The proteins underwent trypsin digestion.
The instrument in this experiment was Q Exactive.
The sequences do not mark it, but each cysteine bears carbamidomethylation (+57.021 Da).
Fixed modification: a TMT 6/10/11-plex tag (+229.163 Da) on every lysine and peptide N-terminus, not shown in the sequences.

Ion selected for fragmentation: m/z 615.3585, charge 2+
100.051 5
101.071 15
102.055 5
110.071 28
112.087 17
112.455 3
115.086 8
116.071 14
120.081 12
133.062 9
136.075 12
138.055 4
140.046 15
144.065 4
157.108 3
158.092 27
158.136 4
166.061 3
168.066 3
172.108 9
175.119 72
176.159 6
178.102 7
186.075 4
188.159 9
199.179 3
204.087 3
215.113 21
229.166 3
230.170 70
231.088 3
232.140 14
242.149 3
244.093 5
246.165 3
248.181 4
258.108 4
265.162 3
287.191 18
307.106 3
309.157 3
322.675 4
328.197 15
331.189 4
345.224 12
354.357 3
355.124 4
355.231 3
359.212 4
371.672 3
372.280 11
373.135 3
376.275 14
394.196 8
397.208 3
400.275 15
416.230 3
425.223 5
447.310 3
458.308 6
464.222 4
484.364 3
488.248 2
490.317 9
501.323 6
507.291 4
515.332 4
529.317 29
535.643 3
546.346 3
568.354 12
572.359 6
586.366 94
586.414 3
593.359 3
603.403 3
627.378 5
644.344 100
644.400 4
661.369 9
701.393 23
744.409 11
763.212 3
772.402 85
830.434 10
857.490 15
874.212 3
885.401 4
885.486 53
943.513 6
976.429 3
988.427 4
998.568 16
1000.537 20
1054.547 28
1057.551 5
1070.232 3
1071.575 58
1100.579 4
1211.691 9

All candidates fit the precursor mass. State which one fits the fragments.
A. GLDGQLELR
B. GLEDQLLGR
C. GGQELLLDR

B
Ion types: b and y; matched: 5 for A, 15 for B and 3 for C.

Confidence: 0.99
Interpreted peaks:
175.119  y1+
232.140  y2+
345.224  y3+
458.308  y4+
586.366  y5+
701.393  y6+
830.434  y7+
943.513  y8+
287.191  b1+
400.275  b2+
529.317  b3+
644.344  b4+
772.402  b5+
885.486  b6+
998.568  b7+
157.108  y1-H2O+
158.092  y1-NH3+
215.113  y2-NH3+
328.197  y3-NH3+
372.280  a2+
501.323  a3+
744.409  a5+
857.490  a6+
242.149  internal QL
244.093  internal DQ
355.124  internal EDQ-H2O
355.231  internal QLL
373.135  internal EDQ
101.071  Q immonium
102.055  E immonium
112.087  R-NH3 immonium
230.170  whole tag